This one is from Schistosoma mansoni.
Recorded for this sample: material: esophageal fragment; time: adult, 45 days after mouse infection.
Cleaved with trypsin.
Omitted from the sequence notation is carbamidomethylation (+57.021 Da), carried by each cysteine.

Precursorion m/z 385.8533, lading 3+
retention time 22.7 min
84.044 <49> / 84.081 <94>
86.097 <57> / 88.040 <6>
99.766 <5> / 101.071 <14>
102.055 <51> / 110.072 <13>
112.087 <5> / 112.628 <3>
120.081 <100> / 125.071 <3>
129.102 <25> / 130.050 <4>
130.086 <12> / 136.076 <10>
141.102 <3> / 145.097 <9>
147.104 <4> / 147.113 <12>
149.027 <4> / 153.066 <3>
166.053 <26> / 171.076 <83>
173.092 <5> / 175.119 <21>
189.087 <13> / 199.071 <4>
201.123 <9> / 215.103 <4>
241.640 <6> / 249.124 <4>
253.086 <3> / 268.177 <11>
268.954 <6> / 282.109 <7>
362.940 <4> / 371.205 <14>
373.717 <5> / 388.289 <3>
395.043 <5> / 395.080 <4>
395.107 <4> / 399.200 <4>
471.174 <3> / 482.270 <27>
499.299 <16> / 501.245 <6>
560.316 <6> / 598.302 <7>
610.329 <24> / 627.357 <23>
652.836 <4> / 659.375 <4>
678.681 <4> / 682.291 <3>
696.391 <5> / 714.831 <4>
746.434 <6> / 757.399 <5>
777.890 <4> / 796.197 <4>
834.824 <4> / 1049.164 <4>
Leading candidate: KRVDQFESM(ox)
Probability correct: 0.98
Lower-ranked matches: none
Modified residues: oxidation on M9
Formula: C48H78N14O17S
Calculated monoisotopic mass: 1154.5390 Da
Backbone bonds with an ion: 4 of 8
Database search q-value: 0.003
Protein's organism: Schistosoma mansoni
Neutral mass: 1154.538 Da
Residues whose order the peaks leave open: K1-D4, F6-E7
Ions assigned:
- 84.044: imm E-H2O
- 84.081: imm K-NH3
- 88.040: imm D
- 101.071: imm Q
- 102.055: imm E
- 112.087: imm R-NH3
- 120.081: imm F
- 166.053: y1
- 189.087: y2-CH4SO
- 241.640: b4-NH3²⁺
- 253.086: y2
- 268.177: b2-NH3
- 371.205: internal-RVD
- 482.270: b4-NH3
- 499.299: b4
- 610.329: b5-NH3
- 627.357: b5
- 757.399: b6-NH3